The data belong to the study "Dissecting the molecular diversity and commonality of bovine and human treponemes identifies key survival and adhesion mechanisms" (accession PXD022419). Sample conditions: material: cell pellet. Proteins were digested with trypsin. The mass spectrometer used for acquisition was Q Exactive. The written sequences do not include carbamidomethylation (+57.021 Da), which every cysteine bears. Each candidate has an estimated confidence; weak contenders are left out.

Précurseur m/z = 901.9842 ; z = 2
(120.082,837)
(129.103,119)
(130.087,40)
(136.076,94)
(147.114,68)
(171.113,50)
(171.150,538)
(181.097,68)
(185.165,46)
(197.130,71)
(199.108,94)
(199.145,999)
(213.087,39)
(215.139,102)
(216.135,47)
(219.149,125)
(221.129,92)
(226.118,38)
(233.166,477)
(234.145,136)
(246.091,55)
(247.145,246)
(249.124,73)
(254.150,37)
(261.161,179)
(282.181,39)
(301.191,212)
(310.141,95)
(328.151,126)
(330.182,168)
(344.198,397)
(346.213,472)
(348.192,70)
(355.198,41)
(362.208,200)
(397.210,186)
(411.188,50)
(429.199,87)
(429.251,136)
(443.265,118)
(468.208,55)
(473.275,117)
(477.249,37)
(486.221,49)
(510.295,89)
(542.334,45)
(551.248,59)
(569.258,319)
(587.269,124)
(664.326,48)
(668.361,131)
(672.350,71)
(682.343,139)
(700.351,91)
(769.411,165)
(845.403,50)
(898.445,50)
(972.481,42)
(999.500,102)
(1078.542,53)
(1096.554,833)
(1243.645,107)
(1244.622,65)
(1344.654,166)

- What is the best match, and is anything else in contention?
  VVFITFPTETGTIYSK
ID confidence: high, 99%

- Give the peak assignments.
  120.082	imm(F)
129.103	y1-H2O
130.087	y1-NH3
136.076	imm(Y)
147.114	y1
171.113	internal-PT-CO
171.150	a2
181.097	internal-PT-H2O
197.130	internal-IT-H2O
199.108	internal-PT
199.145	b2
215.139	internal-IT
216.135	y2-H2O
219.149	internal-VF-CO
221.129	internal-TF-CO
233.166	internal-FI-CO
234.145	y2
247.145	internal-VF
249.124	internal-TF
261.161	internal-FI
310.141	internal-PTE-H2O
328.151	internal-PTE
344.198	internal-FIT-H2O
346.213	b3
362.208	internal-FIT
397.210	y3
429.199	internal-PTET
486.221	internal-PTETG
510.295	y4
542.334	b5-H2O
587.269	internal-PTETGT
664.326	y12-NH3 2+
668.361	y6
769.411	y7
898.445	y8
999.500	y9
1078.542	y10-H2O
1096.554	y10
1344.654	y12

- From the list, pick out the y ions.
  y1, y2, y3, y4, y6, y7, y8, y9, y10 and y12.